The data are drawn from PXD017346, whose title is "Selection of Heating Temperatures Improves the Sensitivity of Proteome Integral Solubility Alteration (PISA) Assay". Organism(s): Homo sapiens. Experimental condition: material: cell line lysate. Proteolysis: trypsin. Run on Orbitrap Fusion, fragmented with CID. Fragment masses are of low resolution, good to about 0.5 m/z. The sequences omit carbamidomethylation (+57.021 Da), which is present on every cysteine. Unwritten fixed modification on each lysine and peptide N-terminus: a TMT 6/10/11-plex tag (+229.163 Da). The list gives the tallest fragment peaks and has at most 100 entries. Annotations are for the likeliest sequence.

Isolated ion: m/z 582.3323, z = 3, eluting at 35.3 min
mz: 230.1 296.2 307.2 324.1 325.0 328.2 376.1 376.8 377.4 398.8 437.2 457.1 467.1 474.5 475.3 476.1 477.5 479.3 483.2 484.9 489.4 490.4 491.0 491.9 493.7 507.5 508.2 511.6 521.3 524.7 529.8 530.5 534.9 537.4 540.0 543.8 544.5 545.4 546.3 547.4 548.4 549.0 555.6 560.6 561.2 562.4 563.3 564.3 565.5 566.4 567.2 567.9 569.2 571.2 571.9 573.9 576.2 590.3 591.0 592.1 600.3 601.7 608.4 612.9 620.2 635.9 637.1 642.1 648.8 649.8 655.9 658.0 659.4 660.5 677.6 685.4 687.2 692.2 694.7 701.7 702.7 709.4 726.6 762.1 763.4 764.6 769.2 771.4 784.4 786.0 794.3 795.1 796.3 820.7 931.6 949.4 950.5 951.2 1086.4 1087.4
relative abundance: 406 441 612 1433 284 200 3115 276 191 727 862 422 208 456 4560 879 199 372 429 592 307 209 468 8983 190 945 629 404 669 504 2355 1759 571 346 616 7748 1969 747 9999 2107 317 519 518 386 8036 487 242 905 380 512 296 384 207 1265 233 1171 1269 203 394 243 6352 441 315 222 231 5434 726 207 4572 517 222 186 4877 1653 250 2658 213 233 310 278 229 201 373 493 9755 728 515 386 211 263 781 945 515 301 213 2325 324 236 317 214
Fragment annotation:
546.3	y3
763.4	b5
491.9	y6++
561.2	b3
543.8	b7++
600.3	b8++
635.9	b9++
659.4	y4
475.3	y2
376.1	y1
685.4	b10++
949.4	b6
547.4	y3 M+1
660.5	y4 M+1
576.2	parent-H2O+++
476.1	y2 M+1
398.8	y5++
562.4	b3 M+1
950.5	b6 M+1
1086.4	b7
1087.4	b7 M+1
Call: MSLSDWHLAVK, very strong, 99%
PTMs: only the fixed ones
Monoisotopic mass: 1743.9748 Da
Error: +0.2 ppm
Intensity explained: 65%
Bond coverage: 7 of 10
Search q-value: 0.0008
From protein: Ubiquitin-like protein 7 (UBL7, Q96S82)
Neutral mass: 1743.975 Da